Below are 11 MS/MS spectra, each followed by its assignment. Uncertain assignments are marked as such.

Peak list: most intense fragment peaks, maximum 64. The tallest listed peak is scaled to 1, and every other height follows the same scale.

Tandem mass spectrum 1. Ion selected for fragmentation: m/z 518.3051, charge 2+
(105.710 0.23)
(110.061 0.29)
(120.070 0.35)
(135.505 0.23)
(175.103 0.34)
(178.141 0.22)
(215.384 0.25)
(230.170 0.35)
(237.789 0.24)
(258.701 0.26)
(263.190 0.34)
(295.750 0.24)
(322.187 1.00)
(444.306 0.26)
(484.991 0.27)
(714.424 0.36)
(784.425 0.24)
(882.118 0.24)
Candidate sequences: no confident match
Precursor neutral mass: 1034.596 Da

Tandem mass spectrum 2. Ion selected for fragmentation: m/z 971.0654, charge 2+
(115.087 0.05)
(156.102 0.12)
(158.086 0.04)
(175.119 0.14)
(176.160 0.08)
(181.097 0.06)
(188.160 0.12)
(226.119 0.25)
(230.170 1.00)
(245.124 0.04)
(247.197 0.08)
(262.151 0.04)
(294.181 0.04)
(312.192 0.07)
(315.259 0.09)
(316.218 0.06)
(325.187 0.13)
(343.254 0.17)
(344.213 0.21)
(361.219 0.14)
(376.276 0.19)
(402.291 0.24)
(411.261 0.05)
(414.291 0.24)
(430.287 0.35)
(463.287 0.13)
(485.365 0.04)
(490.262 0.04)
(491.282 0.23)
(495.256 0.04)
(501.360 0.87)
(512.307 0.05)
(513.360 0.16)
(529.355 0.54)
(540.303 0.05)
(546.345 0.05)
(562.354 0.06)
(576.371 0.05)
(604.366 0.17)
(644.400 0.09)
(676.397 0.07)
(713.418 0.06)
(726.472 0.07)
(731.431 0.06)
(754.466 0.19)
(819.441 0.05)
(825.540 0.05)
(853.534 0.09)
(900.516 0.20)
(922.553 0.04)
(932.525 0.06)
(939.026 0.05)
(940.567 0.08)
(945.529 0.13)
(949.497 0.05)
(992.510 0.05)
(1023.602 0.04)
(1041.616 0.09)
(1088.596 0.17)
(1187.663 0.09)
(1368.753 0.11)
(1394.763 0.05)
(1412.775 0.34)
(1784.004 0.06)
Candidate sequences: unknown
Precursor neutral mass: 1940.116 Da

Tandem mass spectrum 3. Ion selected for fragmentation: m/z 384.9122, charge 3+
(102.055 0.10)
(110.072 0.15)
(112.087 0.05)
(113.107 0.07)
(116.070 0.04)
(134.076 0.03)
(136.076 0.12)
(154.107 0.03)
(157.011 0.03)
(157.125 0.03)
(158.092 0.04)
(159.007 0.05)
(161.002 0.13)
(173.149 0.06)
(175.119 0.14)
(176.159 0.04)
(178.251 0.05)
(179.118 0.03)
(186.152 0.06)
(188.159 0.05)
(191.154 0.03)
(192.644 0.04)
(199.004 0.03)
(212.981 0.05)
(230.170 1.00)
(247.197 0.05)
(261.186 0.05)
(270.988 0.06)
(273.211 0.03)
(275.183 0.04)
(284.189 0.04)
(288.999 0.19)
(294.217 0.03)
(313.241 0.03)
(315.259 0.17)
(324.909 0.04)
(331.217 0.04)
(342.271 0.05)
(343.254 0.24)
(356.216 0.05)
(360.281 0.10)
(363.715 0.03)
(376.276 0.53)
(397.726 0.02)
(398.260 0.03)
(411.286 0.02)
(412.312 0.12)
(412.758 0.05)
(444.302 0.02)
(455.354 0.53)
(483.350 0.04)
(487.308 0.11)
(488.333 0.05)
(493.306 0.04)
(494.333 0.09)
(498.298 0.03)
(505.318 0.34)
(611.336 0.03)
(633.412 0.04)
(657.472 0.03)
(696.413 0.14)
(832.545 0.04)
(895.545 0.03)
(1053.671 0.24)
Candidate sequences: unidentified
Precursor neutral mass: 1151.715 Da

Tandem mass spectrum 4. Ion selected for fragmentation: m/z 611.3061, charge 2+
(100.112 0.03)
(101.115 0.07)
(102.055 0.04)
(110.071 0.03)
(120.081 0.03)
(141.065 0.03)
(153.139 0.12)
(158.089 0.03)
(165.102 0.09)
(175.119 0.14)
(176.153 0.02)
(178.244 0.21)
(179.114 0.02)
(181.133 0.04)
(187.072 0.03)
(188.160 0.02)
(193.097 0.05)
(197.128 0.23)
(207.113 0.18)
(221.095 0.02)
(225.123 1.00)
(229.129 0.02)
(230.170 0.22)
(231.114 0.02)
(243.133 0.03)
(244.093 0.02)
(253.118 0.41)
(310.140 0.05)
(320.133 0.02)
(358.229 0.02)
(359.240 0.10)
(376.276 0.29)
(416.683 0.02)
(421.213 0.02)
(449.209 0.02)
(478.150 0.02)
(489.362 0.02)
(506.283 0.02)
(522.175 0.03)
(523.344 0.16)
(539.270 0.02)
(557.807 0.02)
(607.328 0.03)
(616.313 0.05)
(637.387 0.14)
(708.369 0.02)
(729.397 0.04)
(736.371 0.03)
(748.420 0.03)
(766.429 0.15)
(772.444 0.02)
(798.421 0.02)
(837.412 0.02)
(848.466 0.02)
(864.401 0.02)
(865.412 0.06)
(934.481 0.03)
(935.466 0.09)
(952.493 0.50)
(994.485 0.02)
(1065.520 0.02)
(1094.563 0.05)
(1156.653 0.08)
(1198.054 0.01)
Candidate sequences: unknown
Precursor neutral mass: 1220.598 Da

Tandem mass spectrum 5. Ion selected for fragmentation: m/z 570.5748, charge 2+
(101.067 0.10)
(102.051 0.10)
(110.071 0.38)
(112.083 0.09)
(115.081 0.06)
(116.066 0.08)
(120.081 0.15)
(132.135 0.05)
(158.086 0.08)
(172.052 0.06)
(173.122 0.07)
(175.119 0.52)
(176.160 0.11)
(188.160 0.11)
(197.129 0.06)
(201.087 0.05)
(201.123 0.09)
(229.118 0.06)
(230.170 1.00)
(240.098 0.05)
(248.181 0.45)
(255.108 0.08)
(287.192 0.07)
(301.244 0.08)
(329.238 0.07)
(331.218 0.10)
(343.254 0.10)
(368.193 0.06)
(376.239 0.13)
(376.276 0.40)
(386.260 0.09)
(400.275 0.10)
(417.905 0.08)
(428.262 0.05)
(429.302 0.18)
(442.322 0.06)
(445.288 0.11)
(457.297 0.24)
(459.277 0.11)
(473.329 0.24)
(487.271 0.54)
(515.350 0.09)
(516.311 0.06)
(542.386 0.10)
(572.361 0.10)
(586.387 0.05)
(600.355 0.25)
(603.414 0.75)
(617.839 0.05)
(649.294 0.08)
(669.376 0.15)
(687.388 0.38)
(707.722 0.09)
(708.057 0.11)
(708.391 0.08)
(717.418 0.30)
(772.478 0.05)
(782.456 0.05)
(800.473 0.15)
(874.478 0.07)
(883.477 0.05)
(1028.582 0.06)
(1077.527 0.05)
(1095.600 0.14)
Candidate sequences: no confident match
Precursor neutral mass: 1139.135 Da

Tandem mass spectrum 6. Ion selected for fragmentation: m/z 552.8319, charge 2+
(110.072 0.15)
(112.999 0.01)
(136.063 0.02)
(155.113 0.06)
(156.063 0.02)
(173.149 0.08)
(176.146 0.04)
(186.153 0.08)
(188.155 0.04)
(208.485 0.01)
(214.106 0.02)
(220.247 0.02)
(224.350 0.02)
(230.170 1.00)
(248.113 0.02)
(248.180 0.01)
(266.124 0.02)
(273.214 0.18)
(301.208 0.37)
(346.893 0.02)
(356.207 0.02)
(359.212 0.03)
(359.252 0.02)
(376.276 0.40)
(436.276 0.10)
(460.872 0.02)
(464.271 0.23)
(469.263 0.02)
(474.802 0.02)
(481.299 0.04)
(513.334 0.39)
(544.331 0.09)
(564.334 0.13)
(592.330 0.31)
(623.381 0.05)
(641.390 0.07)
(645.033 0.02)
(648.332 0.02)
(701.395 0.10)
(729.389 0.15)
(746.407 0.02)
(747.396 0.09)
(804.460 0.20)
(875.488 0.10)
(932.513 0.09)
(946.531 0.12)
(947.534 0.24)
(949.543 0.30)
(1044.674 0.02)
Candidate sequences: not identified
Precursor neutral mass: 1103.649 Da

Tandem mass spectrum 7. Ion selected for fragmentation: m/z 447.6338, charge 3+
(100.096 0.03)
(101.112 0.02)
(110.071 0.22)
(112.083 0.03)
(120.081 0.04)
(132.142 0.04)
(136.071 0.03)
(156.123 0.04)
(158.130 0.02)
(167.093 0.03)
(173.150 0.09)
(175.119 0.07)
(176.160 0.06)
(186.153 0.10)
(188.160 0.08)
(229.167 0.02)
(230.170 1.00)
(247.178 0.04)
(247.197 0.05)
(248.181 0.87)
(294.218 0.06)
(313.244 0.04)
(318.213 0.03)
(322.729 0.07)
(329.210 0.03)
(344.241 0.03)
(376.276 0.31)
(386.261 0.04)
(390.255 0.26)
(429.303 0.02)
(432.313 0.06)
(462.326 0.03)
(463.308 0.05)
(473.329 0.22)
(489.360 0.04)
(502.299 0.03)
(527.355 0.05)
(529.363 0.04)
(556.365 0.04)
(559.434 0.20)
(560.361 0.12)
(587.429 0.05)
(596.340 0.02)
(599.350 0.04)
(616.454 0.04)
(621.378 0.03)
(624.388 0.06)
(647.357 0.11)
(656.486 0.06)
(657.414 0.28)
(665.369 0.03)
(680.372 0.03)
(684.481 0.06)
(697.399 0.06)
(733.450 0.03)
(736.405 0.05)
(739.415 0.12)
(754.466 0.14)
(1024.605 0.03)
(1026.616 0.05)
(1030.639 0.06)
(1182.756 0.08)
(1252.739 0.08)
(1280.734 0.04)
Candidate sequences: {"[TMT6plex]-GVRAVRPK[TMT6plex]": 0.40}
Precursor neutral mass: 1339.880 Da
Peaks accounted for:
376.28	y1
473.33	y2
386.26	b2
230.17	cleaved tag

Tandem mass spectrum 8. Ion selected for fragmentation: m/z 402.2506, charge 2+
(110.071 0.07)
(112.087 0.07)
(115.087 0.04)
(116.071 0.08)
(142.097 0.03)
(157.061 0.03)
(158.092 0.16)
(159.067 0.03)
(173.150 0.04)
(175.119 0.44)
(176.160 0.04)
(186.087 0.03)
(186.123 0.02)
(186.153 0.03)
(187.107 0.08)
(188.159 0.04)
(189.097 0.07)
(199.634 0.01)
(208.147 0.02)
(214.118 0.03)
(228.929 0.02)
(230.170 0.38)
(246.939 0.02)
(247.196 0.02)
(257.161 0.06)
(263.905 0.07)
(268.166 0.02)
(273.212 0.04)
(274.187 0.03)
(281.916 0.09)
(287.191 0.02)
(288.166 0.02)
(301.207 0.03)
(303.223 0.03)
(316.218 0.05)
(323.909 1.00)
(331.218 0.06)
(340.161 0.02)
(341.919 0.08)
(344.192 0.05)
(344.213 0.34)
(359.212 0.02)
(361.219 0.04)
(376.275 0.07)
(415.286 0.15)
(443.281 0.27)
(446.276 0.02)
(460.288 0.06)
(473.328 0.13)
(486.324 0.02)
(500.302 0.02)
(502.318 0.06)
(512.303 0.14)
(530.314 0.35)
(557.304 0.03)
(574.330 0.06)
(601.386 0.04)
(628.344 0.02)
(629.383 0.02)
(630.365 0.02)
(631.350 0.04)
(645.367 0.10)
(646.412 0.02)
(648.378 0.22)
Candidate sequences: no reliable match
Precursor neutral mass: 802.487 Da

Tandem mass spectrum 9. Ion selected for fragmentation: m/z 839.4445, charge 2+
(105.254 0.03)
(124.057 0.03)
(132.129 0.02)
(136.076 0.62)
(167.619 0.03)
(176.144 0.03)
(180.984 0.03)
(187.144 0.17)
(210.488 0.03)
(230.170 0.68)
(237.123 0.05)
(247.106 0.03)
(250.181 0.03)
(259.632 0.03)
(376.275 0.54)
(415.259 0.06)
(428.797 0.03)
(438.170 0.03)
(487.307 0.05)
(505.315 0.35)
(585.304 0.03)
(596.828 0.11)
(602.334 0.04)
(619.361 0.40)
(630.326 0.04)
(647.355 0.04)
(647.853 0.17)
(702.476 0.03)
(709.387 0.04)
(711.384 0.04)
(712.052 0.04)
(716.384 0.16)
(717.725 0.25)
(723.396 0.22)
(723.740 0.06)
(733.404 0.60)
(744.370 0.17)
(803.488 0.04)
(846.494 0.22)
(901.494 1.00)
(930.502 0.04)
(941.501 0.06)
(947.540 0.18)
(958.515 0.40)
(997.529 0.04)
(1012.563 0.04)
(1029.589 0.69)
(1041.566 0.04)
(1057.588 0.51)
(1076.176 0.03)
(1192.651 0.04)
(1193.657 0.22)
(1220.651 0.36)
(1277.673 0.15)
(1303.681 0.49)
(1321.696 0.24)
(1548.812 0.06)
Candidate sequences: no reliable match
Precursor neutral mass: 1676.874 Da

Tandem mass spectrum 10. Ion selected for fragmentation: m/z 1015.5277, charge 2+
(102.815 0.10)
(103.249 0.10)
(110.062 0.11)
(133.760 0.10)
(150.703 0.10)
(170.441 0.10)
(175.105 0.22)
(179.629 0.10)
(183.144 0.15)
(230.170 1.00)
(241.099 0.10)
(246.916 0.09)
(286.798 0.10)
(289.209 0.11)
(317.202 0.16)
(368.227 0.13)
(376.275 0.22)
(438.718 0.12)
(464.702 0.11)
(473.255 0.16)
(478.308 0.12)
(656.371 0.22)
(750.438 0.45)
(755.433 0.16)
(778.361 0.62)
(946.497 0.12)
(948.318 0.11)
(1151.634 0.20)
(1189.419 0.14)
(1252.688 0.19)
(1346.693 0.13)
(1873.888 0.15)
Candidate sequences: {"[TMT6plex]-SMGTGDTPGLEVPSSPLR": 0.85}
Chemical formula: C83[13C]4H145N22[15N]O30S | Explained intensity: 47% | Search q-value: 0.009 | Protein: Zinc finger C3HC-type protein 1 (ZC3HC1, Q86WB0) | Precursor neutral mass: 2029.041 Da | Residues the ladder does not order: M2-D6, P8-E11, P13-R18
Peaks accounted for:
656.37	y6
755.43	y7
1151.63	y11
1252.69	y12
317.20	b1
778.36	b6
368.23	y3-NH3
289.21	a1
230.17	cleaved tag

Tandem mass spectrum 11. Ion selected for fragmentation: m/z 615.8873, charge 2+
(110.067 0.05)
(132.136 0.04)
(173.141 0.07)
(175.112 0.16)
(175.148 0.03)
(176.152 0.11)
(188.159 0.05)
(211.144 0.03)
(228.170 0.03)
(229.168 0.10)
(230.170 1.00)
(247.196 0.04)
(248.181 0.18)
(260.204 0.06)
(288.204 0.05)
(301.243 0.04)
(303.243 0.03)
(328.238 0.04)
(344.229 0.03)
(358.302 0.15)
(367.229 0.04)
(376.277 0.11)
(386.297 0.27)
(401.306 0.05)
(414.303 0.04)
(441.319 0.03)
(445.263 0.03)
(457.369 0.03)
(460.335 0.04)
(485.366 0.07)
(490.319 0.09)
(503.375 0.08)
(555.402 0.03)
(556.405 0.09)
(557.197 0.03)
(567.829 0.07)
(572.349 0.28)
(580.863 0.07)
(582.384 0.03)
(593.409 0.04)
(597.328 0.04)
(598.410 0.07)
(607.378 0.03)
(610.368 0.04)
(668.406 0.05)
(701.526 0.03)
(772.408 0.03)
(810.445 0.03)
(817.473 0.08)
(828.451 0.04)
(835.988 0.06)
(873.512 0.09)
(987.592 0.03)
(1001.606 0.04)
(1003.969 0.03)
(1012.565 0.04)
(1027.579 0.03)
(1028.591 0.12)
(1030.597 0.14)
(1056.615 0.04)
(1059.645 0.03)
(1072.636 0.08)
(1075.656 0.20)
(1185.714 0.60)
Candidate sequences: none found
Precursor neutral mass: 1229.760 Da

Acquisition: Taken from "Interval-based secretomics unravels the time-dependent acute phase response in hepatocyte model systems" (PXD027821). The sample analysed here came from Homo sapiens. The study measures time-resolved protein secretion of the hepatocyte cell lines HepG2 and HepaRG after acute-phase stimulation with IL1b or IL6, using short serum-free collection windows over several days. It also tests ADAM and matrix metalloprotease inhibitors, such as TAPI-0, for their effect on cell surface shedding. Samples were multiplexed with TMT labels. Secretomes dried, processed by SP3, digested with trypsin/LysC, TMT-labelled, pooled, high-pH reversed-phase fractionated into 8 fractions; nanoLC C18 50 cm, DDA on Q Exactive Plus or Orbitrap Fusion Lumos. Digestion of the proteins employed trypsin.